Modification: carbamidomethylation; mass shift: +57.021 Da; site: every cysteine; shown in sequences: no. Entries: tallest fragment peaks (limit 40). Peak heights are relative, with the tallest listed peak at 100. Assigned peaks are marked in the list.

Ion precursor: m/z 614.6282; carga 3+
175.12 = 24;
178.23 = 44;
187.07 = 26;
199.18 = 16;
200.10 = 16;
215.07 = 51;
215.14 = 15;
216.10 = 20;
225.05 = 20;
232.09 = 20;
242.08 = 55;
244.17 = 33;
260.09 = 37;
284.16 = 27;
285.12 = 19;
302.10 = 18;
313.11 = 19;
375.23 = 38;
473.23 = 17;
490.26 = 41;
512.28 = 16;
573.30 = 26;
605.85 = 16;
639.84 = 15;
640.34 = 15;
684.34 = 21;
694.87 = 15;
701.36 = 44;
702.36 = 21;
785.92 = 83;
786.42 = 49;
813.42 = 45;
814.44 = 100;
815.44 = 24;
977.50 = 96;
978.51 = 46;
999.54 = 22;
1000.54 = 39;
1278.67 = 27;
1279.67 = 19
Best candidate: unknown
Precursor neutral mass: 1840.863 Da

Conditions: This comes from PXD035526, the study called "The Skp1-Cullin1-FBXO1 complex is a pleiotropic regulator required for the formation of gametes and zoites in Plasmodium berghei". Material from Plasmodium berghei anka was analysed. Sample conditions: strain: ANKA; extract: anti-HA co-immunoprecipitation. Fragment tolerance: 0.5 m/z.